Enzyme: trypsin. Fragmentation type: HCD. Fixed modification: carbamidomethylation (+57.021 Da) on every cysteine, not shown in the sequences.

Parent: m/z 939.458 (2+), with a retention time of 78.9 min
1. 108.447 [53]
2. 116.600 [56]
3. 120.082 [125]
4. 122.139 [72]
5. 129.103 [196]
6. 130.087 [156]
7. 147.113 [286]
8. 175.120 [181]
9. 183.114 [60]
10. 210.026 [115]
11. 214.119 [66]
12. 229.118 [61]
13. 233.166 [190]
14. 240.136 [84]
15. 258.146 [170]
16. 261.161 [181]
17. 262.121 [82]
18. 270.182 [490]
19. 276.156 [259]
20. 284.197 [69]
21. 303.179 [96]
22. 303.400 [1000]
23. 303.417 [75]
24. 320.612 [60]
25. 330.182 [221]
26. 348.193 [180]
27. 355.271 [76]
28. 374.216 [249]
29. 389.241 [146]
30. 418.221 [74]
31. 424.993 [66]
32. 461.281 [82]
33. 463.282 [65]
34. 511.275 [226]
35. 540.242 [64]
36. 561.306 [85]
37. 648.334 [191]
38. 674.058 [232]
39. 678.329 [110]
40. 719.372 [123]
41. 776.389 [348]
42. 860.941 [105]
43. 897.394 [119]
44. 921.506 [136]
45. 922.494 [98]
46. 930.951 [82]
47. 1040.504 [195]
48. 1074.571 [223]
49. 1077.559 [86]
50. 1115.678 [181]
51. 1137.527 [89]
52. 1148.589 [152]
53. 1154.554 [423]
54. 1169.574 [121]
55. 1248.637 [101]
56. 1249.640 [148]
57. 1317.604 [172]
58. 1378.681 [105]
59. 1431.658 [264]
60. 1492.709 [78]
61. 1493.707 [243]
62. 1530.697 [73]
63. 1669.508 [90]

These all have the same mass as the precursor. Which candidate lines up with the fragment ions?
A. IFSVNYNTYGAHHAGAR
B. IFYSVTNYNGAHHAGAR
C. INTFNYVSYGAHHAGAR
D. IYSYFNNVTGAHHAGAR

A: IFSVNYNTYGAHHAGAR. Matched b and y ions: 14 for A, 8 for B, 7 for C and 7 for D.

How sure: 0.99
Explained peaks: y(1) 175.120, y(3) 303.179, y(4) 374.216, y(5) 511.275, y(6) 648.334, y(7) 719.372, y(8) 776.389, y(10) 1040.504, y(11) 1154.554, y(12) 1317.604, y(13) 1431.658, b(2) 261.161, b(3) 348.193, b(5) 561.306, y(11)-NH3 1137.527, b(3)-H2O 330.182, a(2) 233.166, parent-NH3^2+ 930.951, imm. F 120.082